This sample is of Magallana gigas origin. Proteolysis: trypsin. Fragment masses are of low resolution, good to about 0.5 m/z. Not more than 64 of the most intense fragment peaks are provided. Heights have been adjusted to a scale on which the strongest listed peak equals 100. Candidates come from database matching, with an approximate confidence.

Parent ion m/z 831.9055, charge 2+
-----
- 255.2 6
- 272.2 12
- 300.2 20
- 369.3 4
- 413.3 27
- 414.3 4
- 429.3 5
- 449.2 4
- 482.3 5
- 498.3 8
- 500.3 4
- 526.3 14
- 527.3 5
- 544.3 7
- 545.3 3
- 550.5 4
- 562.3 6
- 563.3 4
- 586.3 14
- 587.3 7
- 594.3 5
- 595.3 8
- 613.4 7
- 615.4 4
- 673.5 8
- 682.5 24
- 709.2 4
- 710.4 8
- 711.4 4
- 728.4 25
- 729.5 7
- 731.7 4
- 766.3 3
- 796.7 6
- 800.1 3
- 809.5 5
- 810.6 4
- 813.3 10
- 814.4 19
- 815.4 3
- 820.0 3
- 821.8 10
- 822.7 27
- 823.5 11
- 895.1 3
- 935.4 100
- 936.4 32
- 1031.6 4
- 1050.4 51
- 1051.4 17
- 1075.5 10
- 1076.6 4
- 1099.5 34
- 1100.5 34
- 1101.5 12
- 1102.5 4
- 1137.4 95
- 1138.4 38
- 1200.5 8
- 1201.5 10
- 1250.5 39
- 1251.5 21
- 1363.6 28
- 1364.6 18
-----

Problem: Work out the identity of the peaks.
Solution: 594.3 -> y6, 709.2 -> y7 +D, 935.4 -> y9 +PE, 1050.4 -> y10 +D, 1137.4 -> y11 +S, 1250.5 -> y12 +L, 1363.6 -> y13 +L, 682.5 -> y13(2+), 300.2 -> b2 +WL, 413.3 -> b3 +L, 526.3 -> b4 +L, 613.4 -> b5 +S, 728.4 -> b6 +D, 595.3 -> b5-18, 710.4 -> b6-18, 272.2 -> a2, 498.3 -> a4, 822.7 -> precursor-18(2+), 414.3 -> b3+i, 527.3 -> b4+i, 729.5 -> b6+i, 936.4 -> y9+i, 1051.4 -> y10+i, 1138.4 -> y11+i, 1251.5 -> y12+i, 1364.6 -> y13+i

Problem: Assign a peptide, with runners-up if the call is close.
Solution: WLLLSDPEDTMSGAK
Probability correct: 99%